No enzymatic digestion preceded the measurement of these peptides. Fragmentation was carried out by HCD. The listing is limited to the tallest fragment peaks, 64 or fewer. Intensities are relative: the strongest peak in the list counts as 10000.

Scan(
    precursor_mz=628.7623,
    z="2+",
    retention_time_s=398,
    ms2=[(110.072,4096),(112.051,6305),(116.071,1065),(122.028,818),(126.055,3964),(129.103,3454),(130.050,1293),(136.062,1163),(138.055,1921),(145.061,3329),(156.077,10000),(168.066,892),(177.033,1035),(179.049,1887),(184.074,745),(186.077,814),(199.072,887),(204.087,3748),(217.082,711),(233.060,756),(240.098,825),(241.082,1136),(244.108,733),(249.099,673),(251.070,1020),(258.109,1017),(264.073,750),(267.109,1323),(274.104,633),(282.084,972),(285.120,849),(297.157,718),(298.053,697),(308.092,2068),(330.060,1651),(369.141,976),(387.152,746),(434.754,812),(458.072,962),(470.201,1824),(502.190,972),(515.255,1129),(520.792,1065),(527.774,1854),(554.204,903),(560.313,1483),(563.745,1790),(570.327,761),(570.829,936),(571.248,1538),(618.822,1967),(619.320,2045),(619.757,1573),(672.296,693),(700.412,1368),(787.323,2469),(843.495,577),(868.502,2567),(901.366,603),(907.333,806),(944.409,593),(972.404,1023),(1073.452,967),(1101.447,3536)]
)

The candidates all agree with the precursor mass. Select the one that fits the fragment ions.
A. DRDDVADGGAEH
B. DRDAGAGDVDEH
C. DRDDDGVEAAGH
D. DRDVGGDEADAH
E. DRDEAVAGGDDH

Selected: A, DRDDVADGGAEH. Matches among the b and y ions: 10 for A, 5 for B, 5 for C, 3 for D and 3 for E.

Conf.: 0.99
What each peak is: immonium H 110.072; y1 156.077; int(GAE-18) 240.098; int(GAE) 258.109; y2-18 267.109; y2 285.120; y5 470.201; b4 502.190; y11^2 571.248; parent-18^2 619.757; b6 672.296; b7 787.323; b9 901.366; a10 944.409; b10 972.404; a11 1073.452; b11 1101.447